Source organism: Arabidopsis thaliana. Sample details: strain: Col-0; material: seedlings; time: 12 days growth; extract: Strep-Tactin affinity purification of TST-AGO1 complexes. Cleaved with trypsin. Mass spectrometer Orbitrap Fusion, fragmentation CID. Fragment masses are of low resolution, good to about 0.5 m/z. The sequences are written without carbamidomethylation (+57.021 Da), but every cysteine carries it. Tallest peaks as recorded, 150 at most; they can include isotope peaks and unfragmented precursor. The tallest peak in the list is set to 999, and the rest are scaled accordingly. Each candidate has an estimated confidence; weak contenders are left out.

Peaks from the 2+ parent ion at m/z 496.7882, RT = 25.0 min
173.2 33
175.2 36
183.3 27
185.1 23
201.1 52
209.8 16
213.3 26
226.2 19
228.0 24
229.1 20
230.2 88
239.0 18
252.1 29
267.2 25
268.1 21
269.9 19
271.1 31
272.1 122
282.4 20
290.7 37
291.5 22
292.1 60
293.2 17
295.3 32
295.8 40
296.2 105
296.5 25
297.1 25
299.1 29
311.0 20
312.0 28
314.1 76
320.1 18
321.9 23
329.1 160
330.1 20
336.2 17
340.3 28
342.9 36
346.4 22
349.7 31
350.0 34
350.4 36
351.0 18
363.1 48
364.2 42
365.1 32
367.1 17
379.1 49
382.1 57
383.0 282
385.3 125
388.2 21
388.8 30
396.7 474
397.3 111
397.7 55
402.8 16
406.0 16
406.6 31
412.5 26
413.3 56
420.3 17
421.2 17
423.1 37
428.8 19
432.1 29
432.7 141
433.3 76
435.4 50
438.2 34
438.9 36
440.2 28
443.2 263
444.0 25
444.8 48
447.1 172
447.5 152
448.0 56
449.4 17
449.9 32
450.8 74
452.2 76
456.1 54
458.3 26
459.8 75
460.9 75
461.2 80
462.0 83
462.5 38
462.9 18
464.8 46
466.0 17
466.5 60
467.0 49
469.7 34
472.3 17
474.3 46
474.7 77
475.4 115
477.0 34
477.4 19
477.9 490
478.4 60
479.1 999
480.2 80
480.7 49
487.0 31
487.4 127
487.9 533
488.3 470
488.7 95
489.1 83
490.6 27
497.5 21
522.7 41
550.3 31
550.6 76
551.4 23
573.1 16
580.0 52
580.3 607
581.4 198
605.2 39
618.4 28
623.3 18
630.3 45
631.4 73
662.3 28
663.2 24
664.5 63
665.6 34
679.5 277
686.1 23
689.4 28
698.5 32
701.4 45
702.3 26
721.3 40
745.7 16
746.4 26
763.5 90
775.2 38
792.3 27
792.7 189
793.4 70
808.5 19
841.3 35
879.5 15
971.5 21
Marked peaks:
175.2: y1
272.1: y2
329.1: y3
443.2: y4
580.3: y5
679.5: y6
792.7: y7
396.7: y7^2+
447.1: y8^2+
201.1: b2
413.3: b4
550.3: b5
664.5: b6
296.2: b3-H2O
173.2: a2
385.3: a4
487.9: parent-H2O^2+
581.4: y5 isotope
665.6: b6 isotope
Top candidate: VTIVHNGPR
Confidence: 99%
Mods: none
Monoisotopic mass: 991.5563 Da
Error: +5.6 ppm
Share of listed intensity explained: 32%
Precursor neutral mass: 991.562 Da
Order taken from the database: none